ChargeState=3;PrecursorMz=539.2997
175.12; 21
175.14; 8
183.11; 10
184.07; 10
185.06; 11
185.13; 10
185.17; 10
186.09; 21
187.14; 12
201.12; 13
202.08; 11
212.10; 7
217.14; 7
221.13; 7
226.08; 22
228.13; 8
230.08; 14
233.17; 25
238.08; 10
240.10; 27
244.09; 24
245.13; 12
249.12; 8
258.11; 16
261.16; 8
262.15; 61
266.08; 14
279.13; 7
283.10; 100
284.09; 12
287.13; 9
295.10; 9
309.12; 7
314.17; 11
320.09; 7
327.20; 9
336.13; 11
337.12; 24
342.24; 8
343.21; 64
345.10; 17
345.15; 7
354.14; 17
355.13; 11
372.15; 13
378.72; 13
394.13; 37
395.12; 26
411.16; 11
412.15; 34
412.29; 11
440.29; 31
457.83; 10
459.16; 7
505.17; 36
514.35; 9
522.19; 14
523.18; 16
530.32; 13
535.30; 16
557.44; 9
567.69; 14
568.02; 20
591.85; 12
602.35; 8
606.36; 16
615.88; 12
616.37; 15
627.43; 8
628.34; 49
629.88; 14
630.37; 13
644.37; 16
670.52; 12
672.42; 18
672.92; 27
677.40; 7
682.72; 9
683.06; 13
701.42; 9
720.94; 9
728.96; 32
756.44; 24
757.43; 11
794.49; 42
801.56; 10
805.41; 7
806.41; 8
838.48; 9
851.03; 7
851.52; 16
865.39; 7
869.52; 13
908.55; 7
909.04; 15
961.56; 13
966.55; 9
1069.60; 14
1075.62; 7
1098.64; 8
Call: ANTFIAELKGLDPAR
ID confidence: high
Other candidates: n/a
Mass error: +2.7 ppm
Protein: Malate dehydrogenase (MDH2, M3YX34)
Precursor neutral mass: 1614.877 Da
Residues whose order the peaks leave open: A1-N2, A6-E7, G10-D12, P13-A14
Fragment matches: y1 (175.12) | b2 (186.09) | b3 (287.13) | y3 (343.21) | y7++ (378.72) | y10++ (535.30) | y11++ (591.85) | y6 (628.34) | y7 (756.44) | y8 (869.52) | y10 (1069.60)

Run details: Source organism: Mustela nigripes. Sample conditions: material: semen (pooled by diet group); method: C18 nanoLC 60 min, Orbitrap Exploris 480, data-dependent acquisition. Digestion of the proteins employed trypsin.